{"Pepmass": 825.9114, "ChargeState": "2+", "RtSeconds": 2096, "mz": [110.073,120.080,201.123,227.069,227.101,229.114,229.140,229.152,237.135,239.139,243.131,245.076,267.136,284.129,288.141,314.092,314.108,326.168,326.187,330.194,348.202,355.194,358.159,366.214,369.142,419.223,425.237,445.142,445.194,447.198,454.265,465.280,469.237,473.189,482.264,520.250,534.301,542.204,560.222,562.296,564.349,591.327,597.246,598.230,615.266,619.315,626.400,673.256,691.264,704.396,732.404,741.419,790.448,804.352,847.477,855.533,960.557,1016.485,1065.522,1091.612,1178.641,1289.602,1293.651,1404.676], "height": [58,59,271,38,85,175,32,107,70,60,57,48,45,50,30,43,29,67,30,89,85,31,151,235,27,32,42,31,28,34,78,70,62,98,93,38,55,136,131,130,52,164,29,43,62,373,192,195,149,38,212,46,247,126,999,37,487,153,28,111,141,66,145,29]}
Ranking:
#1 DLEDSMIGPEVVHPL, 99%
PTMs: none
Calculated mass: 1649.7971 Da
Bonds covered: 11 of 14
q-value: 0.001
Protein: Syndecan-4 (SDC4, P31431)
Location: 68-82
Protein's organism: Homo sapiens
Residues the ladder does not order: D1-L2, P9-E10, P14-L15
Assignments: y8 847.477, y9 960.557, a2 201.123, y7 790.448, y3 366.214, b6-H2O 673.256, b2 229.114, b3 358.159, b6 691.264, y12 1293.651, y11 1178.641, b5-H2O 542.204, b5 560.222, int PEVVH 562.296, b7 804.352, y10 1091.612, y2 229.152, b4 473.189, y3-H2O 348.202, int PE 227.101, int VH 237.135, y4 465.280, int PEV 326.168, imm. H 110.073, int LE 243.131, y5 564.349, int GPE 284.129, int ED 245.076, int PEVV 425.237, int ED-H2O 227.069, int DSMI 447.198, b13-H2O 1404.676, a4 445.194

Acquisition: Sample organism: Homo sapiens. Sample conditions: run type: fraction series; strain: IHW09075; material: HLA-homozygous B lymphoblastoid cells; medium: RPMI with 15% fetal bovine serum and sodium pyruvate; extract: HLA-DQ-bound peptides (SPVL3 antibody affinity eluate); fraction: RP-HPLC fraction 23. The peptides went into the measurement without being digested by a protease. Data acquired on TripleTOF 5600.